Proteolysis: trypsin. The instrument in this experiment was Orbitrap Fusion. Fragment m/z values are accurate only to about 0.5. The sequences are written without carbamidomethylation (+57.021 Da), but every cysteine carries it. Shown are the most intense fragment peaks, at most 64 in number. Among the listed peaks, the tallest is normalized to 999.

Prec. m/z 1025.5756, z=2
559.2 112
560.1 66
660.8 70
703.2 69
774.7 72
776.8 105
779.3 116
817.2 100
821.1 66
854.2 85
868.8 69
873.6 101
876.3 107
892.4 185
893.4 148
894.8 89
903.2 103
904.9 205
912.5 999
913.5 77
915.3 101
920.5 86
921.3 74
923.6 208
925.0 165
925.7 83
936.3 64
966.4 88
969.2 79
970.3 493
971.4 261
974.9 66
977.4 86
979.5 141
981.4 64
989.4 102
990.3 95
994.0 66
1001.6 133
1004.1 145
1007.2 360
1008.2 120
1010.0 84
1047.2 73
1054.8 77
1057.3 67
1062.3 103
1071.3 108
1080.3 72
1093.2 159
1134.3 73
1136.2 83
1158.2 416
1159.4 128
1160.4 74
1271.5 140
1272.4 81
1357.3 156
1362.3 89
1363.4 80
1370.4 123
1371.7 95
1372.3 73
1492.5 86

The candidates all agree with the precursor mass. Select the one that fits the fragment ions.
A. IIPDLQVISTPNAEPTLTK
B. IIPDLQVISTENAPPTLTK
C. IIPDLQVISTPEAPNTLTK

A; IIPDLQVISTPNAEPTLTK. Matched b and y ions by option: 14 for A, 12 for B and 12 for C.

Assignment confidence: confident
Identified fragments: 559.2 -> y5; 779.3 -> b7; 892.4 -> b8; 912.5 -> y17^2; 970.3 -> y9; 971.4 -> y9 M+1; 979.5 -> b9; 1071.3 -> y10; 1158.2 -> y11; 1271.5 -> y12; 1272.4 -> y12 M+1